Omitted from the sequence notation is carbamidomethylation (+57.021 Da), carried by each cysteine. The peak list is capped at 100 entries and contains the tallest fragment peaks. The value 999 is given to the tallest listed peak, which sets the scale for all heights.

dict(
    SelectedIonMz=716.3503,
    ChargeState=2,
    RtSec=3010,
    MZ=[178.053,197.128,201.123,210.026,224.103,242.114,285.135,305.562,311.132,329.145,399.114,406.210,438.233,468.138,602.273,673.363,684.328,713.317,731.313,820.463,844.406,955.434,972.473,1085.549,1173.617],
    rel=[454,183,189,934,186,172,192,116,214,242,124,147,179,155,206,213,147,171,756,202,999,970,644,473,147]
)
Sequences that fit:
1) ASTSLQLEN[Ammonia-loss]GDSVK (prob. 0.35)
Explained peaks: y6 (602.273); y7 (731.313); y8 (844.406); y9 (972.473); y10 (1085.549); y7-18 (713.317); y9-17 (955.434); b3-18 (242.114); b4-18 (329.145); internal SL (201.123); internal EN[Ammonia-loss]GD (399.114)

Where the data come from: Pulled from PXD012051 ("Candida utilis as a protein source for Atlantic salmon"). Source species: Salmo salar. The sample: material: blood plasma. The digest was prepared with trypsin. Acquisition was done on Q Exactive.